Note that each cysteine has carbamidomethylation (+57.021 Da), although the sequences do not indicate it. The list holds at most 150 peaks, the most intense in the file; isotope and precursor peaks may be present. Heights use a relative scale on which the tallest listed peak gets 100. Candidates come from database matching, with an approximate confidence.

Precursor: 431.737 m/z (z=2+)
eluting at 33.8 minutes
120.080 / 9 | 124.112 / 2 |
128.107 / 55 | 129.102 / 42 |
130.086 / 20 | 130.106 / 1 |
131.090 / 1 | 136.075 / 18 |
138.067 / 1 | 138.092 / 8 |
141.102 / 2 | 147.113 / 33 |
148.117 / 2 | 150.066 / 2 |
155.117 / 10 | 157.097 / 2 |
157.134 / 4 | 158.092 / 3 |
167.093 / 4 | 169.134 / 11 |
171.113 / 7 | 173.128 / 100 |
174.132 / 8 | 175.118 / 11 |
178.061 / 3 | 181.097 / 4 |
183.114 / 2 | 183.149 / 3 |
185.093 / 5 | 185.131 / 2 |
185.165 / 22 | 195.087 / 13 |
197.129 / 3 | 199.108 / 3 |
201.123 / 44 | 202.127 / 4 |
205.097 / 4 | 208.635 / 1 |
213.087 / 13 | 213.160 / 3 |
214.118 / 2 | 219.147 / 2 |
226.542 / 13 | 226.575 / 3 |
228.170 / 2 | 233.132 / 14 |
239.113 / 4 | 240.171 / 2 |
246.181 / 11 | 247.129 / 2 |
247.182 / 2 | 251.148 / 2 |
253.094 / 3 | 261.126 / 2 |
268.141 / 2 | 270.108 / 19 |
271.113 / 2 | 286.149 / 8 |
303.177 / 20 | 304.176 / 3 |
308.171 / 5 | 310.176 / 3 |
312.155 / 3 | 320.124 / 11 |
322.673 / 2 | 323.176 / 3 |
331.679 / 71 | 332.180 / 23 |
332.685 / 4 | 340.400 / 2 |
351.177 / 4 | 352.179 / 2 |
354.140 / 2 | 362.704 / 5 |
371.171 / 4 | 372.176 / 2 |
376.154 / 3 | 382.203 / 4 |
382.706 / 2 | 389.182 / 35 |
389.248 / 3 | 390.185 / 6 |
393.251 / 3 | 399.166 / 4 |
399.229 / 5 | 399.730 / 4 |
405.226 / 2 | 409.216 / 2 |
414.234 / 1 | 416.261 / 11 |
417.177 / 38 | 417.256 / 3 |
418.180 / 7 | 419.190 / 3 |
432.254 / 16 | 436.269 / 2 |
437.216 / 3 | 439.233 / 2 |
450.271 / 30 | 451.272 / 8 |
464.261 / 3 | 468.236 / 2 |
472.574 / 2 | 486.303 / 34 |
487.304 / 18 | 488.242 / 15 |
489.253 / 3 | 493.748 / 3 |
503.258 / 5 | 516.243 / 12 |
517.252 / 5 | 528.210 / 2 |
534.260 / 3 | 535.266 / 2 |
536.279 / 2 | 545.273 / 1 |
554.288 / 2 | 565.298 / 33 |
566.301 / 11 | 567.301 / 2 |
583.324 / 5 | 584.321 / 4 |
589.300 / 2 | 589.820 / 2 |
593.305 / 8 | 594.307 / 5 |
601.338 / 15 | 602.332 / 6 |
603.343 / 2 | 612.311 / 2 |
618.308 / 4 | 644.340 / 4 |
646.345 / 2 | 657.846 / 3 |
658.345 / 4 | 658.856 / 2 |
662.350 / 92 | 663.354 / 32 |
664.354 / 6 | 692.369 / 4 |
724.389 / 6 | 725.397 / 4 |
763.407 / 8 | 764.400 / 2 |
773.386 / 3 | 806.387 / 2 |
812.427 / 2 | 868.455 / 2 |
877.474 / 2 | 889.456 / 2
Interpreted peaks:
mz,ion
120.080,imm(F)
129.102,y1-H2O
130.086,y1-NH3
130.106,y1-H2O M+1
131.090,y1-NH3 M+1
147.113,y1
148.117,y1 M+1
171.113,int. TP-CO
173.128,a2
174.132,a2 M+1
181.097,int. TP-H2O
183.114,b2-H2O
185.093,int. PD-CO
199.108,int. TP
201.123,b2
202.127,b2 M+1
205.097,int. GF
213.087,int. PD
228.170,y2-H2O
246.181,y2
247.182,y2 M+1
270.108,int. PDG
271.113,int. PDG M+1
320.124,int. DGF
322.673,y6-H2O 2+
331.679,y6 2+
332.180,y6 2+ M+1
332.685,y6 2+ M+2
382.203,y7 2+
382.706,y7 2+ M+1
393.251,y3
417.177,int. PDGF
418.180,int. PDGF M+1
419.190,int. DGFV
450.271,y4
451.272,y4 M+1
516.243,int. PDGFV
565.298,y5
566.301,y5 M+1
567.301,y5 M+2
644.340,y6-H2O
662.350,y6
663.354,y6 M+1
664.354,y6 M+2
Possible peptides:
1. VTPDGFVK [high, 99%]
PTMs: none; Formula: C40H63N9O12; Matched intensity: 55%; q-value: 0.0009; Species: Fervidobacterium pennivorans; Precursor neutral mass: 861.459 Da; Order not shown by the fragments: none
Another precursor seems to contribute: GVGHLEVNAIQR, charge 3, m/z 431.57; its peaks: b2 157.097, y1 175.118, b3 214.118, y2 303.177, b4 351.177, y3 416.261, b5 464.261, b6 593.305, y5 601.338, b7 692.369

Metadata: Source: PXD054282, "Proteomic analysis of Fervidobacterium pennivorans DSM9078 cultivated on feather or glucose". The sample was obtained from Fervidobacterium pennivorans DSM 9078. Sample conditions: strain: DSM 9078; genome: CP003260. Peptides were generated by digestion with trypsin. The instrument used was Orbitrap Exploris 480.